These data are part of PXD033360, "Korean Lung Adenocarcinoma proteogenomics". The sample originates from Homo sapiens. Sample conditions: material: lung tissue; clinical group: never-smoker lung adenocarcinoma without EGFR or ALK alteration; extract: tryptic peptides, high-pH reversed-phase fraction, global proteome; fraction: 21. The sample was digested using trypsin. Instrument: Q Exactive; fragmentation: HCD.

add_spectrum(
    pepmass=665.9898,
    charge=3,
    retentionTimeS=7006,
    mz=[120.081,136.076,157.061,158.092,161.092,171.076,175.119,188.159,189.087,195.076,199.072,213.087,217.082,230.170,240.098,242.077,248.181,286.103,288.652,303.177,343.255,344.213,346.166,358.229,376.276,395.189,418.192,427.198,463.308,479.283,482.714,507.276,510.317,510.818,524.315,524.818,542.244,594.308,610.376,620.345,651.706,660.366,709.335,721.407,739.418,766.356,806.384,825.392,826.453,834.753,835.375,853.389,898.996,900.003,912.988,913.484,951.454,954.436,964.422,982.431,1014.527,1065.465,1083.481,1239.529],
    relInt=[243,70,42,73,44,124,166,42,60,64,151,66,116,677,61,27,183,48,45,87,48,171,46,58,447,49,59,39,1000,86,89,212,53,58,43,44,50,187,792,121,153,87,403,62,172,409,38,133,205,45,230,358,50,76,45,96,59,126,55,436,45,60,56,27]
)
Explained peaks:
ion	m/z
y1 +K[TMT6plex]	376.276
y2 +S	463.308
y3 +F	610.376
y4 +E	739.418
y5 +S	826.453
y6 +S	913.484
y7 +T	1014.527
b1 +[TMT6plex]-N	344.213
b2 +Y	507.276
b3 +S	594.308
b4 +D	709.335
b5 +G	766.356
b6 +S	853.389
b7 +E	982.431
b8 +T	1083.481
y4-H2O	721.407
b6-H2O	835.375
b7-H2O	964.422
b8-H2O	1065.465
b10-H2O	1239.529
a2	479.283
a6	825.392
a7	954.436
internal TS-CO	161.092
internal TS-H2O	171.076
internal TS	189.087
internal SE-H2O	199.072
internal SE	217.082
immonium F	120.081
immonium Y	136.076
tag ion	230.170
Peptide call: [TMT6plex]-NYSDGSETSSEFSK[TMT6plex] (prob. 0.99)
Modifications: a TMT 6/10/11-plex tag on the N-terminus and a TMT 6/10/11-plex tag on K14 | Chemical formula: C79[13C]8H132N18[15N]2O33 | Theoretical neutral mass: 1994.9475 Da | Mass error: +0.0 ppm | Bond coverage: 13 of 13 | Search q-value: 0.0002 | Protein: Oxysterol-binding protein-related protein 3 (OSBPL3, Q9H4L5) | Residues: 318-331 | Taxon: Homo sapiens | Order not fixed by the main ion series: none